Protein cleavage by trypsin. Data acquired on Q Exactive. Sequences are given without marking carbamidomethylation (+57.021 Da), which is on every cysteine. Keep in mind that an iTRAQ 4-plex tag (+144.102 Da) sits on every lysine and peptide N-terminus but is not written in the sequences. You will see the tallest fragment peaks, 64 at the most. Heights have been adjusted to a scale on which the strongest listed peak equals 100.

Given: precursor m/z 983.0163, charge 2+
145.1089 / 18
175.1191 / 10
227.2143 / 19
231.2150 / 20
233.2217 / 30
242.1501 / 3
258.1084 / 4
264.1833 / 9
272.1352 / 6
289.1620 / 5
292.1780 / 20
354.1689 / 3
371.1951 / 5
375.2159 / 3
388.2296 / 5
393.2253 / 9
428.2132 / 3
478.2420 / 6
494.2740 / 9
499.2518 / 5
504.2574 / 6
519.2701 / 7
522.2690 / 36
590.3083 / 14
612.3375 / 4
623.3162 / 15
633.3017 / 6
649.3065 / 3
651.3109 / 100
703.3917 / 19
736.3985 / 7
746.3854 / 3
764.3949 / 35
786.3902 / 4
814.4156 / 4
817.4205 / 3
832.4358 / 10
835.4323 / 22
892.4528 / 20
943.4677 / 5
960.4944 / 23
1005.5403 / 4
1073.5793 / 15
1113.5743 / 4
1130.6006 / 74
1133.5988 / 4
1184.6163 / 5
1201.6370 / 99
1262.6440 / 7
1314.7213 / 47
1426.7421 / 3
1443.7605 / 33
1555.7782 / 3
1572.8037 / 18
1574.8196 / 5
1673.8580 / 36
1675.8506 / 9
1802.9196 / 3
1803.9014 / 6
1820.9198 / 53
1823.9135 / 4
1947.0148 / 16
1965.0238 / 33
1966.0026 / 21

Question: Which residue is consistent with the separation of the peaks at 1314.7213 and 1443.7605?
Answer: The spacing of 129.0392 matches glutamate (E), whose residue mass is 129.0426.

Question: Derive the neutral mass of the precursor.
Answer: 1964.018 Da, obtained as 2 × (m/z − 1.00728).

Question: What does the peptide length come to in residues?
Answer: Residue count: 16.

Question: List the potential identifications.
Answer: FTEEIAGLQEIAMVNR
Reliability: 0.99
Competing matches: none

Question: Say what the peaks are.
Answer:
  651.3109 b(4)+
  1201.6370 y(11)+
  1130.6006 y(10)+
  1314.7213 y(12)+
  1673.8580 y(15)+
  522.2690 b(3)+
  764.3949 b(5)+
  1965.0238 precursor+
  1443.7605 y(13)+
  960.4944 y(8)+
  835.4323 b(6)+
  892.4528 b(7)+
  292.1780 b(1)+
  703.3917 y(6)+
  1572.8037 y(14)+
  145.1089 whole tag
  623.3162 a(4)+
  1073.5793 y(9)+
  590.3083 y(5)+
  832.4358 y(7)+
  175.1191 y(1)+
  494.2740 a(3)+
  264.1833 a(1)+
  393.2253 b(2)+
  519.2701 y(4)+
  1262.6440 b(10)+
  736.3985 a(5)+
  633.3017 b(4)-H2O+
  272.1352 y(2)-NH3+
  504.2574 b(3)-H2O+
  1184.6163 y(11)-NH3+
  943.4677 y(8)-NH3+
  289.1620 y(2)+
  388.2296 y(3)+
  371.1951 int LQE
  1005.5403 b(8)+
  1133.5988 b(9)+
  258.1084 int QE
  1113.5743 y(10)-NH3+
  1555.7782 y(14)-NH3+
  428.2132 int GLQE
  375.2159 b(2)-H2O+
  242.1501 int LQ
  746.3854 b(5)-H2O+
  817.4205 b(6)-H2O+
  1426.7421 y(13)-NH3+